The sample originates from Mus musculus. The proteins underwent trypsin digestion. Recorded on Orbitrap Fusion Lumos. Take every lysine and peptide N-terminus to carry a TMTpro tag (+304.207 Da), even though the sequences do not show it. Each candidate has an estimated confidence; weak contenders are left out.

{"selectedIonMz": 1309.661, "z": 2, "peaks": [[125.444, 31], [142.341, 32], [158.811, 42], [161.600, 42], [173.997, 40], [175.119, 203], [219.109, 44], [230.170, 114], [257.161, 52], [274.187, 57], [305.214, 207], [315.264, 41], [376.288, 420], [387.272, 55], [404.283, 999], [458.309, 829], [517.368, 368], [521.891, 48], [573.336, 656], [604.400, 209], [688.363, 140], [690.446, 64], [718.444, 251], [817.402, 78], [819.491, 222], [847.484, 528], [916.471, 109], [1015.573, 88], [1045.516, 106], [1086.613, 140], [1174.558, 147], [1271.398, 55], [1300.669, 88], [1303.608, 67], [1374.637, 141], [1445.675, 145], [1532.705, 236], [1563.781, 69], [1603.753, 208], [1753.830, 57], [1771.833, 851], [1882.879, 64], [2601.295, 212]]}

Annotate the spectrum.
ion	m/z
y1+	175.119
y2-NH3+	257.161
y2+	274.187
whole tag	305.214
a1+	376.288
y3+	387.272
b1+	404.283
y4+	458.309
b2+	517.368
y5+	573.336
b3+	604.400
y6+	688.363
a4+	690.446
b4+	718.444
y7+	817.402
a5+	819.491
b5+	847.484
y8+	916.471
b7+	1015.573
y9+	1045.516
b8+	1086.613
y10+	1174.558
y11+	1303.608
y12+	1374.637
y13+	1445.675
y14+	1532.705
y15+	1603.753
y17-H2O+	1753.830
y17+	1771.833
y18-H2O+	1882.879

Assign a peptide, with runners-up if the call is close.
VLSNEPAASAAEEEVEDDALVR (near certain, 99%)

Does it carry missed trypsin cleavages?
No, none.

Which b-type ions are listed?
b1, b2, b3, b4, b5, b7 and b8.

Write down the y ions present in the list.
y1, y2, y3, y4, y5, y6, y7, y8, y9, y10, y11, y12, y13, y14, y15 and y17.

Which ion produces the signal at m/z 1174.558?
Peak at m/z 1174.558, assigned y10+: the last 10 residues (EEVEDDALVR), charge 1+.